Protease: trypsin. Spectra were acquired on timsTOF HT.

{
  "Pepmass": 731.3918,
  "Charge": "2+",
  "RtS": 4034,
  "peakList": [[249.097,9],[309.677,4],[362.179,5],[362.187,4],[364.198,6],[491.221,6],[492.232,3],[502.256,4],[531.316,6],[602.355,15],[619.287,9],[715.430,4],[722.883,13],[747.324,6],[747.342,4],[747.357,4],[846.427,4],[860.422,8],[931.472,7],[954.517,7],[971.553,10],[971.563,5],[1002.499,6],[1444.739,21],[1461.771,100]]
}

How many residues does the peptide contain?
It contains 13 residues.

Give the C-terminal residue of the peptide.
Lysine, i.e. K.

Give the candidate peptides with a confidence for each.
(pyro)-QHLEQQLAALEAK
Match confidence: 0.99
Alternatives: none close

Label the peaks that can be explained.
531.316 [y5]; 602.355 [y6]; 715.430 [y7]; 971.553 [y9]; 249.097 [b2]; 362.179 [b3]; 491.221 [b4]; 619.287 [b5]; 747.342 [b6]; 860.422 [b7]; 931.472 [b8]; 1002.499 [b9]; 954.517 [y9-NH3]; 722.883 [prec-NH3^2+]; 1461.771 [prec]

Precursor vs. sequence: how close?
We calculate m/z 731.3884, so the error is +4.6 ppm.

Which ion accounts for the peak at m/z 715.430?
The ion at m/z 715.430 is y7, corresponding to the last 7 residues (LAALEAK), charge 1+.